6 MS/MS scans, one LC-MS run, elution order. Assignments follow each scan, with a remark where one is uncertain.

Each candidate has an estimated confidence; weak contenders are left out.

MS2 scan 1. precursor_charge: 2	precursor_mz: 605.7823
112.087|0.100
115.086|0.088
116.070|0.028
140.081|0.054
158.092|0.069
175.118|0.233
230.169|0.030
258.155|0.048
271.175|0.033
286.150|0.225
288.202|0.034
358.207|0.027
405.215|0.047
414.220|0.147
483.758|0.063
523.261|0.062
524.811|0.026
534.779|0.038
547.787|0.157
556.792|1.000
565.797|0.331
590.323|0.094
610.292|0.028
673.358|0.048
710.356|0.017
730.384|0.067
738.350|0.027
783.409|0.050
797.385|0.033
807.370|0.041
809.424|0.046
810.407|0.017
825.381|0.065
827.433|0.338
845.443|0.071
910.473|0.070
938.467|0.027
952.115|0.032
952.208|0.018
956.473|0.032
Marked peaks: {"y1": 175.118, "y2": 288.202, "y5": 590.323, "b2": 286.150, "y1-17": 158.092, "y2-17": 271.175, "y3-17": 358.207, "y6-98": 673.358, "y7-98": 730.384, "y8-98": 827.433, "y8-98^2": 414.220, "b5-98": 523.261, "b6-98": 610.292, "b7-98": 738.350, "b8-98": 825.381, "b9-98": 938.467, "a2": 258.155, "precursor-98^2": 556.792, "imm(R-17)": 112.087}
Top candidate: (ac)-SRPGT(ph)SQSLR (prob. 0.95)
Cleavages seen: 4 of 9; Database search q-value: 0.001; Protein's organism: Chlamydomonas reinhardtii; Measured neutral mass: 1209.550 Da

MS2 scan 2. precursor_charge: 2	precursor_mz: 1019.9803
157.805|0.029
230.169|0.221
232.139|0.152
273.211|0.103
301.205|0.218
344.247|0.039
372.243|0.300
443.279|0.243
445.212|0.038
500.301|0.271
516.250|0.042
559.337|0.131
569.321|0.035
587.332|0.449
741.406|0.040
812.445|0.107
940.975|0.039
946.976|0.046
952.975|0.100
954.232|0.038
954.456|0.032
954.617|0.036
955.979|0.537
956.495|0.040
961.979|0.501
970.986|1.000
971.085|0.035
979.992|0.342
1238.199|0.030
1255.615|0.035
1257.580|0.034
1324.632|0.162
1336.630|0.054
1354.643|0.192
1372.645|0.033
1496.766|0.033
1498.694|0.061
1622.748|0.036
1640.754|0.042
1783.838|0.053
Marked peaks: {"y2": 232.139, "b1": 301.205, "b2": 372.243, "b3": 443.279, "b4": 500.301, "b5": 587.332, "b7": 741.406, "b8": 812.445, "b10": 956.495, "b15": 1255.615, "b18": 1496.766, "y5-98": 445.212, "y6-98": 516.250, "y17-98": 1257.580, "y18-98": 1354.643, "y20-98": 1498.694, "y22-98": 1640.754, "b5-18": 569.321, "a1": 273.211, "a2": 344.247, "a5": 559.337, "precursor-98^2": 970.986, "intact tag": 230.169}
Top candidate: (tmt)-AAAGSPGASGGGAGGVAAGSS(ph)GR (prob. 0.75); else (tmt)-AAAGSPGASGGGAGGVAAGS(ph)SGR (prob. 0.25)
Protein's organism: Chlamydomonas reinhardtii; Measured neutral mass: 2037.946 Da

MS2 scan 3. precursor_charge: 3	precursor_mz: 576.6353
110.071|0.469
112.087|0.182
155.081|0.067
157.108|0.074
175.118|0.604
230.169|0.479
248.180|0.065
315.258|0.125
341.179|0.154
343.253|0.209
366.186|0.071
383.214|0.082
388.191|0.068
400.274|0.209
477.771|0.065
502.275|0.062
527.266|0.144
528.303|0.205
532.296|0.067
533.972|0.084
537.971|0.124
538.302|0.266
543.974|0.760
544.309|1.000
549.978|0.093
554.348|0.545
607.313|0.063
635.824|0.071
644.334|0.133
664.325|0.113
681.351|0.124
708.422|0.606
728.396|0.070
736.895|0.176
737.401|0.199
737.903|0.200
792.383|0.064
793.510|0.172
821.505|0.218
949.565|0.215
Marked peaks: {"y1": 175.118, "b1": 343.253, "b2": 400.274, "b4": 554.348, "b6": 708.422, "b7": 821.505, "b8": 949.565, "y1-18": 157.108, "y6-98": 681.351, "y6-98^2": 341.179, "y13-98^2": 644.334, "b13-98^2": 728.396, "a1": 315.258, "a7": 793.510, "precursor-98^3": 543.974, "internal GP": 155.081, "imm(H)": 110.071, "imm(R-17)": 112.087, "intact tag": 230.169, "precursor-98^3+i": 544.309}
Top candidate: (tmt)-LGPGPGLQHS(ph)GSRR (prob. 0.55); else (tmt)-LGPGPGLQHSGS(ph)RR (prob. 0.40)
Protein's organism: Chlamydomonas reinhardtii; Measured neutral mass: 1726.884 Da

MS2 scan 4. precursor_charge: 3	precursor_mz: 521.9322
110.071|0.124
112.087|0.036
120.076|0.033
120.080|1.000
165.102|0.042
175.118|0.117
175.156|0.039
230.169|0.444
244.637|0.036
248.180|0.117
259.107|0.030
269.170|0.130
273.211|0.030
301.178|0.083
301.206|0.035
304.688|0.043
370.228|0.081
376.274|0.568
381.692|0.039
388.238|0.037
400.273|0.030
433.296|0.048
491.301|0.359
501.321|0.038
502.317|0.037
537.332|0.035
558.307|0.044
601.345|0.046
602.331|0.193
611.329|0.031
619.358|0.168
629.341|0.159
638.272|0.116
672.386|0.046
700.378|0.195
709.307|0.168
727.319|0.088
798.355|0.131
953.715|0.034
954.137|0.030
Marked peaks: {"y1": 376.274, "y2": 491.301, "y3": 619.358, "b1": 301.206, "b2": 388.238, "b5": 727.319, "b6": 798.355, "y3-18": 601.345, "y3-17": 602.331, "y3-18^2": 301.178, "b2-18": 370.228, "b4-98": 558.307, "b4-18": 638.272, "b5-98": 629.341, "b5-18": 709.307, "b6-98": 700.378, "a1": 273.211, "imm(F)": 120.080, "intact tag": 230.169}
Top candidate: (tmt)-AST(ph)SAAFQDK(tmt) (prob. 0.70); else (tmt)-AS(ph)TSAAFQDK(tmt) (prob. 0.20); else (tmt)-ASTS(ph)AAFQDK(tmt) (prob. 0.05)
Protein's organism: Chlamydomonas reinhardtii; Measured neutral mass: 1562.775 Da

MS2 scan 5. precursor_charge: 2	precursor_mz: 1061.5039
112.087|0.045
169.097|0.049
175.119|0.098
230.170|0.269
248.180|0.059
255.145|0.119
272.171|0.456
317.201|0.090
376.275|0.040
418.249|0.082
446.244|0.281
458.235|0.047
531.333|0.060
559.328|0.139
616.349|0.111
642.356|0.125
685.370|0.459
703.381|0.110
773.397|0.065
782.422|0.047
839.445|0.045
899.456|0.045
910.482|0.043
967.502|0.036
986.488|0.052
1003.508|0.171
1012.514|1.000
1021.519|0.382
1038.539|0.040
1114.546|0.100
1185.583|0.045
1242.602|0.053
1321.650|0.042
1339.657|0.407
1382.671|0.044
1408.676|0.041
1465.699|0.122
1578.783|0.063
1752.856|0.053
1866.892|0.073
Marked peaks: {"y1": 175.119, "y2": 272.171, "y4": 458.235, "y6": 642.356, "y9": 899.456, "y10": 986.488, "y12": 1114.546, "y13": 1185.583, "y14": 1242.602, "y15": 1339.657, "b1": 317.201, "b2": 446.244, "b3": 559.328, "b4": 616.349, "y2-17": 255.145, "y15-18": 1321.650, "y16-98": 1408.676, "y17-98": 1465.699, "y18-98": 1578.783, "b5-98": 685.370, "b6-98": 782.422, "b7-98": 839.445, "b8-98": 910.482, "b9-98": 967.502, "b10-98": 1038.539, "b14-98": 1382.671, "b18-98": 1752.856, "a2": 418.249, "a3": 531.333, "precursor-98^2": 1012.514, "imm(R-17)": 112.087, "intact tag": 230.170}
Top candidate: (tmt)-SELGS(ph)PGAGASGAEALGEPR (prob. 0.99)
Cleavages seen: 14 of 19; Measured neutral mass: 2120.993 Da

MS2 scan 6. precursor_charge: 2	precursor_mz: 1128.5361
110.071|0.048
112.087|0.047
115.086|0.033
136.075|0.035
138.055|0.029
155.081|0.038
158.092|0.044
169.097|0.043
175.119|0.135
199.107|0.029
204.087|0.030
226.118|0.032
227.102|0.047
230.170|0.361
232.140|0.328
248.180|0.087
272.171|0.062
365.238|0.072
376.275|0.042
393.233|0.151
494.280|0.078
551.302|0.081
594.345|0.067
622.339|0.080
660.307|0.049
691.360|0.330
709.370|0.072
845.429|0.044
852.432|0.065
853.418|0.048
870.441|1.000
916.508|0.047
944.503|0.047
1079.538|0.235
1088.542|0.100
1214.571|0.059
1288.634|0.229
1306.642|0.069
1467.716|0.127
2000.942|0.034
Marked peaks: {"y1": 175.119, "y2": 232.140, "y7": 660.307, "y9": 870.441, "y13": 1214.571, "y16": 1467.716, "b1": 393.233, "b2": 494.280, "b3": 551.302, "b4": 622.339, "y1-17": 158.092, "y9-18": 852.432, "y9-17": 853.418, "b5-98": 691.360, "b7-98": 845.429, "b8-98": 944.503, "b12-98": 1288.634, "a1": 365.238, "a4": 594.345, "precursor-98^2": 1079.538, "internal PG": 155.081, "imm(R-17)": 112.087, "imm(Y)": 136.075, "intact tag": 230.170}
Top candidate: (tmt)-YTGAS(ph)PGVGATDPLGAANDGR (prob. 0.90)
Cleavages seen: 10 of 20; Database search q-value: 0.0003; Protein's organism: Chlamydomonas reinhardtii; Measured neutral mass: 2255.058 Da

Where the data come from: Origin (species): Chlamydomonas reinhardtii. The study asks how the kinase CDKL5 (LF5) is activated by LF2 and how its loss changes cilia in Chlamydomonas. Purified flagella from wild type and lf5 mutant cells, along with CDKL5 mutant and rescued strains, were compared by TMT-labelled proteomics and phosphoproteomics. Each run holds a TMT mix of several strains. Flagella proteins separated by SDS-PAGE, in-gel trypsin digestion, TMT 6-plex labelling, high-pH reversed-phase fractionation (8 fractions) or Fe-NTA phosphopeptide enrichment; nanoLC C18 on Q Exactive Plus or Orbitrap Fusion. Sample conditions: method: TMT 6-plex, Q Exactive Plus. Proteins were subjected to digestion with trypsin. Fragmentation = HCD.